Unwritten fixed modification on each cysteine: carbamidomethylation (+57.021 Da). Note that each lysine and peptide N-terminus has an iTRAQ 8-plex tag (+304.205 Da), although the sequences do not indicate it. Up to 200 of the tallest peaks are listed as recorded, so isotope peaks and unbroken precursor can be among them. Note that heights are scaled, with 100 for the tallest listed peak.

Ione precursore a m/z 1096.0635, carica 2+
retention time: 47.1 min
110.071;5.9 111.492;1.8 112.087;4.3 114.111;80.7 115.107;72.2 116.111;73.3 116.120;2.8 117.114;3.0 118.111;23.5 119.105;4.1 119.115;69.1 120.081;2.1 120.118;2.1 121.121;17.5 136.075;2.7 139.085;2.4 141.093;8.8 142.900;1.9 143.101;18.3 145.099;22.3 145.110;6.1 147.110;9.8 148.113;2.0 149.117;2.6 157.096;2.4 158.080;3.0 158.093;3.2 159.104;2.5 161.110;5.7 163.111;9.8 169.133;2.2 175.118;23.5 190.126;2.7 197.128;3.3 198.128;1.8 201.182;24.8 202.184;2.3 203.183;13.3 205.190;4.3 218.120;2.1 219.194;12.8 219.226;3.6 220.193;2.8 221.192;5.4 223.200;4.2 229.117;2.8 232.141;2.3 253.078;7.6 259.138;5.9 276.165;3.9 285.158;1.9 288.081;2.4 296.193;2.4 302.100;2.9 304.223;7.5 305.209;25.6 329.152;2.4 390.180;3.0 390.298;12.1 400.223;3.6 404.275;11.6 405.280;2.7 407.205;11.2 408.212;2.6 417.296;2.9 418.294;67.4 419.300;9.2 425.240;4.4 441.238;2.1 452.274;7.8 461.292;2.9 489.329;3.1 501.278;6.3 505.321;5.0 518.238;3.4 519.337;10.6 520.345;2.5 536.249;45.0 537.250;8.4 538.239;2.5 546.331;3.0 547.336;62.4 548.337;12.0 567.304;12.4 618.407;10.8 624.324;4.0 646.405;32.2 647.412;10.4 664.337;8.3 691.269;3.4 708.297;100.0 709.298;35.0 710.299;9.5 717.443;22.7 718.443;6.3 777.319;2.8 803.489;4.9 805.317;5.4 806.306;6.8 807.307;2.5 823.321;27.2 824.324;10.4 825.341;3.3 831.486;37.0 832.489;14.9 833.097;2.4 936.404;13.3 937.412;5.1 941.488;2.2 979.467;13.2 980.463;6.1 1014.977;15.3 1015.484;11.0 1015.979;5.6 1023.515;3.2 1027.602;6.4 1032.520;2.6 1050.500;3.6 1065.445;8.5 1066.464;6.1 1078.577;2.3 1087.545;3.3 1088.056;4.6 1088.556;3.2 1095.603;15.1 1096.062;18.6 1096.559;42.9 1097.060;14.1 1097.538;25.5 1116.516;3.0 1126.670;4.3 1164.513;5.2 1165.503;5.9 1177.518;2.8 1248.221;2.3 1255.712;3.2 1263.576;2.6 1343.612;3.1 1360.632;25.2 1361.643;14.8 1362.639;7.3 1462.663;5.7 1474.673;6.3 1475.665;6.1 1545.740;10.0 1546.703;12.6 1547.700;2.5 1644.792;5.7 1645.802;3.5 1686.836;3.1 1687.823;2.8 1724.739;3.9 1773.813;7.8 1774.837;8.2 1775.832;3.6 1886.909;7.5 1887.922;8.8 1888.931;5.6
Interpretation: IEVANPVVELDGDEMTR, probability 0.99
Mods: only the fixed ones
Molecular formula: C86[13C]7H155N24[15N]O33S
Precursor mass error: -0.9 ppm
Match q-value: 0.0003
Protein's organism: Penaeus vannamei
Stretches of unproven order: G12-D13
Explained peaks: 112.087: R-NH3 immonium | 114.111: tag reporter | 115.107: tag reporter | 116.111: tag reporter | 116.120: tag reporter | 117.114: tag reporter | 118.111: tag reporter | 119.105: tag reporter | 119.115: tag reporter | 120.118: tag reporter | 121.121: tag reporter | 158.093: y1-NH3 | 169.133: int PV-CO | 175.118: y1 | 197.128: int PV | 229.117: int EV | 259.138: y2-NH3 | 276.165: y2 | 288.081: int DGD | 296.193: int PVV | 305.209: whole tag | 390.180: y3-NH3 | 390.298: a1 | 407.205: y3 | 408.212: y3 M+1 | 418.294: b1 | 419.300: b1 M+1 | 425.240: int PVVE | 518.238: y4-H2O | 519.337: a2 | 520.345: a2 M+1 | 536.249: y4 | 537.250: y4 M+1 | 547.336: b2 | 548.337: b2 M+1 | 618.407: a3 | 646.405: b3 | 647.412: b3 M+1 | 691.269: y6-NH3 | 708.297: y6 | 709.298: y6 M+1 | 710.299: y6 M+2 | 717.443: b4 | 718.443: b4 M+1 | 803.489: a5 | 805.317: y7-H2O | 823.321: y7 | 824.324: y7 M+1 | 831.486: b5 | 832.489: b5 M+1 | 936.404: y8 | 937.412: y8 M+1 | 1027.602: b7 | 1065.445: y9 | 1087.545: parent-NH3^2 | 1088.056: parent-NH3^2 M+1 | 1088.556: parent-NH3^2 M+2 | 1096.062: parent^2 | 1096.559: parent^2 M+1 | 1097.060: parent^2 M+2 | 1126.670: b8 | 1164.513: y10 | 1255.712: b9 | 1263.576: y11 | 1343.612: y12-NH3 | 1360.632: y12 | 1361.643: y12 M+1 | 1362.639: y12 M+2 | 1474.673: y13 | 1475.665: y13 M+1 | 1644.792: y15 | 1645.802: y15 M+1 | 1773.813: y16

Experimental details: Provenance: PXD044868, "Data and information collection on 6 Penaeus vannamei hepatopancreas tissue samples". Derived from Penaeus vannamei. Recorded for this sample: material: hepatopancreas; treatment: white spot syndrome virus infection; time: 12 h post infection. Protein digestion was performed with trypsin. The instrument used was Q Exactive HF.